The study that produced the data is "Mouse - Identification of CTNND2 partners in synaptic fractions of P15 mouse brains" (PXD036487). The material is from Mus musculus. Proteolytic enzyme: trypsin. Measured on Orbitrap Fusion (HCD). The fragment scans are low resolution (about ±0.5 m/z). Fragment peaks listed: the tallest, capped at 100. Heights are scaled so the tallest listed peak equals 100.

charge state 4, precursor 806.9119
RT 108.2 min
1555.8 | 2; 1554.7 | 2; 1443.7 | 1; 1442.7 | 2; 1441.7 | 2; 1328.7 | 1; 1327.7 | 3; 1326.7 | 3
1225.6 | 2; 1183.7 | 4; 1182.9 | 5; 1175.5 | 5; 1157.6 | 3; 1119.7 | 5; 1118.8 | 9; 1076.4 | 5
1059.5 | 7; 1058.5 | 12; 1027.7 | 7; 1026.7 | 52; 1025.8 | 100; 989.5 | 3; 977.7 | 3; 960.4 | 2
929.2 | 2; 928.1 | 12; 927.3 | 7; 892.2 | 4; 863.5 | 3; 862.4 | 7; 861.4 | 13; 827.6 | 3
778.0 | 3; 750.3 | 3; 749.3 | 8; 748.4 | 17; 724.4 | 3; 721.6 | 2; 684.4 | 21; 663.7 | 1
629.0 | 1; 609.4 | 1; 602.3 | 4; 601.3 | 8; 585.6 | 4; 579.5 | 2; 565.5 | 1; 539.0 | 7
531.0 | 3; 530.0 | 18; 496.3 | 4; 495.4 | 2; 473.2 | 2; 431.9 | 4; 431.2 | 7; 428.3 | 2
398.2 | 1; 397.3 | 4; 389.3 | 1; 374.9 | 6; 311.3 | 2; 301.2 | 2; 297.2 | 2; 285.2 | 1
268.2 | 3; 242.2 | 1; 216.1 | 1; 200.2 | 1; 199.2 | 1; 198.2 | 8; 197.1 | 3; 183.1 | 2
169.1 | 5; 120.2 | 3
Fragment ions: {"y_10+": 1225.6, "y_11+": 1326.7, "y_12+": 1441.7, "y_13+": 1554.7, "y_15++": 892.2, "y_18++": 1025.8, "y_18+++": 684.4, "y_20++": 1118.8, "y_21++": 1182.9, "b_4+": 473.2, "b_5+": 601.3, "b_5++": 301.2, "b_6+": 748.4, "b_6++": 374.9, "b_7+": 861.4, "b_7++": 431.2, "b_8+": 989.5, "b_8++": 495.4, "b_9+": 1076.4, "b_10+": 1175.5, "b_9-H2O+": 1058.5, "b_9-H2O++": 530.0, "b_10-H2O+": 1157.6, "Imm-F": 120.2, "b_5+ isotope": 602.3, "b_6+ isotope": 749.3, "b_7+ isotope": 862.4, "y_11+ isotope": 1327.7, "y_13+ isotope": 1555.8}
Candidate: HGFMQFIQSVPVAEVLDTEGSIQNFFRK
Chance of being right: 0.99
Chemical formula: C147H222N38O42S; Calculated monoisotopic mass: 3223.6125 Da; Precursor error: +1.9 ppm; Matched intensity: 59%; Backbone bonds with an ion: 12 of 27; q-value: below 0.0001